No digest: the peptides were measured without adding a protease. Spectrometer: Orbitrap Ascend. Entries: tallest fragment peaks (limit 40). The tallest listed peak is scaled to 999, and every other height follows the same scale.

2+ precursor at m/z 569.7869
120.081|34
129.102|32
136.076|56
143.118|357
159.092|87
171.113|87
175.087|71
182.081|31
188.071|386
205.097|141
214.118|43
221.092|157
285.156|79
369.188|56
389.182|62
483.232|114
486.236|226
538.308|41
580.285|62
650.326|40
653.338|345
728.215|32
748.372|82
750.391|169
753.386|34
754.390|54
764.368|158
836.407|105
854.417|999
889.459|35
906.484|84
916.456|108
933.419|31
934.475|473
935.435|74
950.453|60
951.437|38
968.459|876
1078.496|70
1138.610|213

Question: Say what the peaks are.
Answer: 205.097 y1 | 389.182 y3 | 486.236 y4 | 854.417 y7 | 968.459 y8 | 171.113 b2 | 285.156 b3 | 538.308 b5 | 653.338 b6 | 750.391 b7 | 934.475 b9 | 836.407 y7-H2O | 950.453 y8-H2O | 951.437 y8-NH3 | 916.456 b9-H2O | 143.118 a2 | 906.484 a9 | 214.118 int. VN | 369.188 int. PRD | 483.232 int. NPRD | 650.326 int. PRDPPS | 159.092 imm W

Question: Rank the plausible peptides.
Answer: AVNPRDPPSW
Estimated probability: 0.99

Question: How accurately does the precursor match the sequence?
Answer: Error in ppm: +2.2 (calculated m/z 569.7856).

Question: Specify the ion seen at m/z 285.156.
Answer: The ion b3 accounts for m/z 285.156: the first 3 residues (AVN), charge 1+.